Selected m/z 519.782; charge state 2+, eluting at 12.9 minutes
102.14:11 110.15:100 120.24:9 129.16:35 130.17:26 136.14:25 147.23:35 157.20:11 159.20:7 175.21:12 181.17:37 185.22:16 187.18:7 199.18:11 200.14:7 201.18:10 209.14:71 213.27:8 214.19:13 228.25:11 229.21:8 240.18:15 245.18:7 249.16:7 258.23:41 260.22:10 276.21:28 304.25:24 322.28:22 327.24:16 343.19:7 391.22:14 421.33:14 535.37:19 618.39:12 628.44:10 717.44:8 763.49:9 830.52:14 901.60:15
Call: HALVNLDEK [near certain, 99%]
Modifications: none; Chemical formula: C45H75N13O15; Calculated mass: 1037.5506 Da; Intensity explained: 52%; Protein match: Apolipophorins (LOC408961, A0A7M7SQ18); Location: 2417-2425; Neutral mass: 1037.549 Da; Order taken from the database: none
Fragment annotation:
y1-18	129.16
y1	147.23
a2	181.17
b2	209.14
y2-18	258.23
y2	276.21
b3-18	304.25
b3	322.28
y3	391.22
b4	421.33
b5	535.37
y5	618.39
y6	717.44
b7	763.49
y7	830.52
y8	901.60

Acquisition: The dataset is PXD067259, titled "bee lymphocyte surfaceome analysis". The analysed material came from Apis mellifera. The peptides come from proteins digested with trypsin. Mass spectrometer: Orbitrap Exploris 240. Fragmentation method: HCD. Low-resolution MS/MS; allow 0.5 m/z on fragment masses.